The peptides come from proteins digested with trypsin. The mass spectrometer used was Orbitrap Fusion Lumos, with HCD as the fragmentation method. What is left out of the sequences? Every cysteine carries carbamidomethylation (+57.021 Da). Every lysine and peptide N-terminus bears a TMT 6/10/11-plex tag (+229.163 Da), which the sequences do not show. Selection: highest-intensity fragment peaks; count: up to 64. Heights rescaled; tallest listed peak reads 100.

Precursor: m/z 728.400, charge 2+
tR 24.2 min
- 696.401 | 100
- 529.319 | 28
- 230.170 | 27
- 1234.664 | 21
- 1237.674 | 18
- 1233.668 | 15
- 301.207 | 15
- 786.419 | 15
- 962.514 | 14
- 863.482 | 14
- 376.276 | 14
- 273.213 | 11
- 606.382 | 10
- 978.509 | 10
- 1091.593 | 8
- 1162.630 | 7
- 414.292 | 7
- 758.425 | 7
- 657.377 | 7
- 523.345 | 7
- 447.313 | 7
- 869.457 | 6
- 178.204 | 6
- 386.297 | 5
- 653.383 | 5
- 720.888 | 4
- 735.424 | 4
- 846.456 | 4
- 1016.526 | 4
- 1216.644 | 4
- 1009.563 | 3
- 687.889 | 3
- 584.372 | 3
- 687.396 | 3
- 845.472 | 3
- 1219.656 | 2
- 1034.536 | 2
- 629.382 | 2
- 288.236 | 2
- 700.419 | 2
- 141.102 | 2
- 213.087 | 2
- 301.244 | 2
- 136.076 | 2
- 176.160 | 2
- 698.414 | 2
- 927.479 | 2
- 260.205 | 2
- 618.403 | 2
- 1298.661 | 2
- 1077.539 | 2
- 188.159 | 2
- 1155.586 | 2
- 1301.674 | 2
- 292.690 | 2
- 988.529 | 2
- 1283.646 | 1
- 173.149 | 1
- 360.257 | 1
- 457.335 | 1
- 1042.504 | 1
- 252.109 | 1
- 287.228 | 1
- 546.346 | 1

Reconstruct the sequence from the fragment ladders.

At charge 2+, a precursor m/z of 728.400 gives a neutral mass of 1454.785 Da.

With water plus a proton (19.018) as the starting point, the y ladder from the C-terminus reads:
y1 376.276: +357.258 = K(+229.16)
y2 523.345: +147.069 = F
y 927.479: +404.134 = a gap (residues unknown)
y 1042.504: +115.025 = D
y 1155.586: +113.082 = L/I
The gap from the last y ion to the whole peptide (MH+) is 300.21, which corresponds to A with the terminal +229.16

Reading from the N-terminal end, the b series starts at a proton (1.007):
b1 301.207: +300.200 = A with the terminal +229.16
b2 414.292: +113.085 = L/I
b3 529.319: +115.027 = D
b4 657.377: +128.058 = Q
b5 786.419: +129.042 = E
From the last b ion up to MH+ less water: 651.36 = a gap (residues unknown)

Joining the ladders at b 786.419 and y 523.345: 147.04 = M(+15.99)

Matched peptide: AIDQEM[+15.9949]FK. Calculated mass: 1454.784 Da. These steps cannot tell L from I.

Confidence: firm, 99%
Fragment ions: 696.401 [p-CH4SO++], 529.319 [b3], 230.170 [whole tag], 301.207 [b1], 786.419 [b5], 863.482 [y5-CH4SO], 376.276 [y1], 273.213 [a1], 606.382 [y3-CH4SO], 978.509 [y6-CH4SO], 1091.593 [y7-CH4SO], 414.292 [b2], 758.425 [a5], 657.377 [b4], 523.345 [y2], 869.457 [b6-CH4SO], 386.297 [a2], 735.424 [y4-CH4SO], 1016.526 [b7-CH4SO], 629.382 [a4], 927.479 [y5], 1155.586 [y7], 1042.504 [y6]